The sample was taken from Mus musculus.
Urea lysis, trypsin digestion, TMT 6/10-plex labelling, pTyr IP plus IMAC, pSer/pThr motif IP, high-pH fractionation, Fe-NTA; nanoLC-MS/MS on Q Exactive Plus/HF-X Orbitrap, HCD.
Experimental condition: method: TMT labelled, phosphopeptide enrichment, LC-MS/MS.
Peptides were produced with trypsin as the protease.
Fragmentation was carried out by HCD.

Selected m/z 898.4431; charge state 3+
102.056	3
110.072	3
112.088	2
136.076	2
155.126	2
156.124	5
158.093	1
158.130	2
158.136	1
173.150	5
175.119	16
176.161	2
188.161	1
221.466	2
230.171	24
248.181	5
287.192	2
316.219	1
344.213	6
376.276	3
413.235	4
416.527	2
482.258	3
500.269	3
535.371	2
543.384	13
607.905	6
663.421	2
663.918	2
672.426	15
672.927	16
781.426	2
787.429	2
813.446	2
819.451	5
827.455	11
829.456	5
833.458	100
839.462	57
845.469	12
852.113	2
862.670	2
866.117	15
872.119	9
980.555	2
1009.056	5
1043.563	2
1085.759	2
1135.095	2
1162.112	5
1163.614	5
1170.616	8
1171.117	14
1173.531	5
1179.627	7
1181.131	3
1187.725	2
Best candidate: [TMT6plex]-GGS[Phospho]S[Phospho]GEELEDEEPVK[TMT6plex]K[TMT6plex]R
Est. probability: 0.90
PTMs: a TMT 6/10/11-plex tag on the N-terminus, phosphorylation on S3, phosphorylation on S4, a TMT 6/10/11-plex tag on K15 and a TMT 6/10/11-plex tag on K16 | Elemental formula: C99[13C]12H186N25[15N]3O44P2 | Bond coverage: 6 of 16 | Source protein: Hepatoma-derived growth factor-related protein 2 (Hdgfl2, Q3UMU9) | Organism: Mus musculus
Interpreted peaks:
mz,ion
230.17,cleaved tag
672.93,y7^2 M+1
175.12,y1
672.43,y7^2
543.38,y5^2
607.91,y6^2
344.21,b2
413.24,b3-H3PO4
102.06,imm E
663.92,y7-NH3^2
287.19,b1
663.42,y7-H2O^2
1085.76,y5
112.09,imm R-NH3
158.09,y1-NH3
316.22,a2